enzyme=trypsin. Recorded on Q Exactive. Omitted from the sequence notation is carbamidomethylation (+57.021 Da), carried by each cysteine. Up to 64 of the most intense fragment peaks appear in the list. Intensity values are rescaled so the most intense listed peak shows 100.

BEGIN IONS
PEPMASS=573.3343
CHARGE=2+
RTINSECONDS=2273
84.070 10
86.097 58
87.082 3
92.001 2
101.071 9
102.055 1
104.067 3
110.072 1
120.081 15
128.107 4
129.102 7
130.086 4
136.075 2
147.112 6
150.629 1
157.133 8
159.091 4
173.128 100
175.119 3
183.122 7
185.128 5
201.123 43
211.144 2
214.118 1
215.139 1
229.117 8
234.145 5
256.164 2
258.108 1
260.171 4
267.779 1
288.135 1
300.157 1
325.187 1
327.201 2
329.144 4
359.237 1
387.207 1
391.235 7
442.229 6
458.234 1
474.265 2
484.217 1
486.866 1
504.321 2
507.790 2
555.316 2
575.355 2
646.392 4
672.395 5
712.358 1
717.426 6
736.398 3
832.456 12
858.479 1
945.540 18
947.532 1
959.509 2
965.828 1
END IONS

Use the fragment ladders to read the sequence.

The neutral mass of the precursor (m/z 573.3343, 2+) is 1144.654 Da.

The y-ion series, read from the C-terminus, with a start of 19.018 (water plus a proton):
y1 147.112: +128.094 = K
y3 391.235: +244.123 = tentatively F + P, or L/I + M, order unknown
y4 504.321: +113.086 = L/I
y5 575.355: +71.034 = A
y6 646.392: +71.037 = A
y7 717.426: +71.034 = A
y8 832.456: +115.030 = D
y9 945.540: +113.084 = L/I
Final y -> MH+: 200.12 = tentatively L/I + S, or T + V, order unknown

Reading, N- to C-terminus: {200.12}LDAAAL{244.123}K (unresolved stretches are given as masses). L is written for L/I.

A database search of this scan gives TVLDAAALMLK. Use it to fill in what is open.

200.12 = TV (calculated 200.116)
244.123 = ML (calculated 244.125)
The whole peptide comes to 1144.653 Da, against 1144.654 measured.

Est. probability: 99%
Peak identities: a2 at 173.128, imm(L/I) at 86.097, b2 at 201.123, y9 at 945.540, y8 at 832.456, int LD at 229.117, int AL-CO at 157.133, y1-H2O at 129.102, y3 at 391.235, y1 at 147.112, y7 at 717.426, int AL at 185.128, y1-NH3 at 130.086, y6 at 646.392, int DAAA at 329.144, y4 at 504.321, y5 at 575.355, int AAAL at 327.201, int AAL at 256.164, int AAA at 214.118, int AALM at 387.207, int DAA at 258.108